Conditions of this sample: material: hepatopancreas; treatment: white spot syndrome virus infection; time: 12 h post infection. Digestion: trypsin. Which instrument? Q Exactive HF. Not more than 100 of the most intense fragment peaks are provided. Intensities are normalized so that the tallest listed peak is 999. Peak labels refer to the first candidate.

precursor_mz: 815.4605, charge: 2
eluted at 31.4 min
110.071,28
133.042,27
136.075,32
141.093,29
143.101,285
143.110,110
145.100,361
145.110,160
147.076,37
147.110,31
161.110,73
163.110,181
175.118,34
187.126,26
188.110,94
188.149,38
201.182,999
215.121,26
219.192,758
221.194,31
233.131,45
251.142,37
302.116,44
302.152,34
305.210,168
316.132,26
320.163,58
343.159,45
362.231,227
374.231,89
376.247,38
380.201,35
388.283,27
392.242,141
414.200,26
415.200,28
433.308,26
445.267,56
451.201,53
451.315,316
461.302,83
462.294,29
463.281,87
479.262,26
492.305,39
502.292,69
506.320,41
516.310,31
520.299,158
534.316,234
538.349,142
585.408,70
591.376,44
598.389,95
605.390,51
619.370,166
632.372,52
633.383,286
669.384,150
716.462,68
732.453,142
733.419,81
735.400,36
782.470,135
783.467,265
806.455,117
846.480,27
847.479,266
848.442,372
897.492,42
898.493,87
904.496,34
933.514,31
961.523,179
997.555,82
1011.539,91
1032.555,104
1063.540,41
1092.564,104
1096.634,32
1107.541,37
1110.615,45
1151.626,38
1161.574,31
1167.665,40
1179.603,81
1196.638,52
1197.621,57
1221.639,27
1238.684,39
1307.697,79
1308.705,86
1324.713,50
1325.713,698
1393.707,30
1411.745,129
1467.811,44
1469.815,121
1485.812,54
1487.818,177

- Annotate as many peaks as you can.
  {"y1 +K[iTRAQ8plex]": 451.315, "y2 +S": 538.349, "y3 +M": 669.384, "y4 +I": 782.470, "y5 +D": 897.492, "y6 +N": 1011.539, "y7 +V": 1110.615, "y8 +Q": 1238.684, "b1 +[iTRAQ8plex]-S": 392.242, "b2 +Q": 520.299, "b3 +V": 619.370, "b4 +N": 733.419, "b5 +D": 848.442, "b6 +I": 961.523, "b7 +M": 1092.564, "b8 +S": 1179.603, "y1-18": 433.308, "y8-17": 1221.639, "b2-18": 502.292, "b8-18": 1161.574, "a2": 492.305, "a3": 591.376, "precursor-18^2": 806.455, "internal-NDI": 343.159, "cleaved tag": 305.210}

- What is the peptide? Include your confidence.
  [iTRAQ8plex]-SQVNDIMSK[iTRAQ8plex]
Assignment confidence: firm

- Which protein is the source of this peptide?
  Reticulon-like protein (C7M84_004847, A0A3R7M9D9), residues 141 to 149.

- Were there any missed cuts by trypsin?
  Missed cleavages: none.